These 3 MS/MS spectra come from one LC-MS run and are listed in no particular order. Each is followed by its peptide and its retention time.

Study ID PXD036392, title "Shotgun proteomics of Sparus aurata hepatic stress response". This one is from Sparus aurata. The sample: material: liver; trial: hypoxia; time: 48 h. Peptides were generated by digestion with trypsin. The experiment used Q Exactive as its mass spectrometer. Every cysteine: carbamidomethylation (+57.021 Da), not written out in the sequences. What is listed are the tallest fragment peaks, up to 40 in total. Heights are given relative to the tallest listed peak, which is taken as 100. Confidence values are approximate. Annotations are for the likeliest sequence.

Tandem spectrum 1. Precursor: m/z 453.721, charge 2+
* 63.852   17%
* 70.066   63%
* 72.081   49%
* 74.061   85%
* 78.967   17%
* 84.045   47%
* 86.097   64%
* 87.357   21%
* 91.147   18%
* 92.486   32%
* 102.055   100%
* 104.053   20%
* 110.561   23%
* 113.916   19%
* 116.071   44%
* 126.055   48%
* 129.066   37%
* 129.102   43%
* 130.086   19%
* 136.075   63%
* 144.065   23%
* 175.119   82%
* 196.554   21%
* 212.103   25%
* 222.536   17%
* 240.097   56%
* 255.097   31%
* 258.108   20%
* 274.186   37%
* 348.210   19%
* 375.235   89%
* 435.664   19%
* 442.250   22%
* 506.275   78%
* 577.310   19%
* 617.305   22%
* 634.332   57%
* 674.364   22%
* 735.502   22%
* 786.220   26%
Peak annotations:
imm(V) 72.08
imm(T) 74.06
imm(E-H2O) 84.05
imm(E) 102.06
imm(M) 104.05
a1 116.07
b1 144.07
y1 175.12
b2-H2O 255.10
y2 274.19
y3 375.24
y4 506.28
y5-NH3 617.31
y5 634.33
Top candidate: [Acetyl]-TEQMTVR (prob. 0.99)
RT (min): 41.3

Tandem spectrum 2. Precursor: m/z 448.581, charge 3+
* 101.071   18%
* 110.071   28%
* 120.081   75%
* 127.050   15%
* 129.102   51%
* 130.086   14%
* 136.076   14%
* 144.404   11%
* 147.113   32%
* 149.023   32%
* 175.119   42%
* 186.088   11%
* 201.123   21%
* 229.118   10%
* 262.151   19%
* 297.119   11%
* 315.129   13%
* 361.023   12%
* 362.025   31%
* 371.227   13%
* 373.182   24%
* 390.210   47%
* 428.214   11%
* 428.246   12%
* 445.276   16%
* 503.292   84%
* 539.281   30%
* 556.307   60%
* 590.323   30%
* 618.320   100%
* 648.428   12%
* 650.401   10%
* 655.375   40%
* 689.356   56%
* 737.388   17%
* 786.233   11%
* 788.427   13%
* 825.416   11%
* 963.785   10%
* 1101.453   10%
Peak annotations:
imm(Q) 101.07
y1 175.12
GQ internal 186.09
DL-CO internal 201.12
DL internal 229.12
y2 262.15
EGQ-H2O internal 297.12
EGQ internal 315.13
b3 371.23
y3-NH3 373.18
y3 390.21
LEGQ internal 428.21
b4 428.25
y4 503.29
b5-NH3 539.28
b5 556.31
y5 618.32
b6 655.38
y6 689.36
y7 788.43
Top candidate: KLEGQVADLQSR (prob. 0.99)
RT (min): 29.5

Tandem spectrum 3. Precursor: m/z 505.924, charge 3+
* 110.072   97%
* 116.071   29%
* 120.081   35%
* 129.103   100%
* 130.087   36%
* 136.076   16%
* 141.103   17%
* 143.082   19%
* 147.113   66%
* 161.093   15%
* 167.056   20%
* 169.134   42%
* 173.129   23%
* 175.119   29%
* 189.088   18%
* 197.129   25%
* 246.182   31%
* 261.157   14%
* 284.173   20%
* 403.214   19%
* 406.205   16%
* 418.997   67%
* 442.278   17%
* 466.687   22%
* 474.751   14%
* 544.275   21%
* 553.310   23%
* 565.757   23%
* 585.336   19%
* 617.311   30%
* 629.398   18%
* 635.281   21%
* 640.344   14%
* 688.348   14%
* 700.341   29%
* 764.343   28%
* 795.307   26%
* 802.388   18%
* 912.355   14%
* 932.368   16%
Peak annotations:
imm(H) 110.07
y1-H2O 129.10
y1-NH3 130.09
y1 147.11
y2 284.17
b3 403.21
y7-NH3++ 406.21
b5-CH4SO 553.31
y5 585.34
b5 617.31
b6 688.35
b7 802.39
Top candidate: RVM[Oxidation]VDANESTIHK (prob. 0.99)
RT (min): 20.2